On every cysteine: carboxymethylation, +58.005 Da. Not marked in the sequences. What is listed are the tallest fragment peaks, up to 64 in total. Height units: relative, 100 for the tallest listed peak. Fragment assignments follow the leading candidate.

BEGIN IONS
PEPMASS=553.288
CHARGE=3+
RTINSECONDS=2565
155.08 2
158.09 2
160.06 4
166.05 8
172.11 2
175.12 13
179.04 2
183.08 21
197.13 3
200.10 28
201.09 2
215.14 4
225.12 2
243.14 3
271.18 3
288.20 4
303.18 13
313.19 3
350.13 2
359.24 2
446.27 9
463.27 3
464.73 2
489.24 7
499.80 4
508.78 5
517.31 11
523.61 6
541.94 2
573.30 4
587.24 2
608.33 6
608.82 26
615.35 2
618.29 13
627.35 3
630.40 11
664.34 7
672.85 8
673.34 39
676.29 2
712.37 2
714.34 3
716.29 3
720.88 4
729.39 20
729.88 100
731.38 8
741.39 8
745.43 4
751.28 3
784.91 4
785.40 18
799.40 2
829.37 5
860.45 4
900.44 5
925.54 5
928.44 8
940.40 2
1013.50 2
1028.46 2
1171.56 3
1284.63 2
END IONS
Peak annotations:
175.12	y1 +R
288.20	y2 +L
359.24	y3 +A
446.27	y4 +S
517.31	y5 +A
630.40	y6 +L
745.43	y7 +N[+0.9840]
860.45	y8 +D
508.78	y9^2 +R
573.30	y10^2 +E
608.82	y11^2 +A
673.34	y12^2 +E
729.88	y13^2 +L
200.10	b2 +AQ
313.19	b3 +L
1028.46	b9
158.09	y1-NH3
271.18	y2-NH3
664.34	y12-H2O^2
720.88	y13-H2O^2
784.91	y14-H2O^2
785.40	y14-NH3^2
183.08	b2-NH3
172.11	a2
201.09	EA internal
215.14	LE-CO internal
225.12	LE-H2O internal
243.14	LE internal
Assignment: AQLEAERDN[+0.9840]LASALR
Posterior probability: 0.99
Mods: deamidation on N9 | Calculated monoisotopic mass: 1656.8431 Da | Intensity explained: 66% | Bonds covered: 13 of 14 | Protein's organism: Mytilus edulis

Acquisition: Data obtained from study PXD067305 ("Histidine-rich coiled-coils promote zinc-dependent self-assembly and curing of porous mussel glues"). The sample comes from Mytilus edulis. The peptides come from proteins digested with trypsin. Measured on Orbitrap Fusion.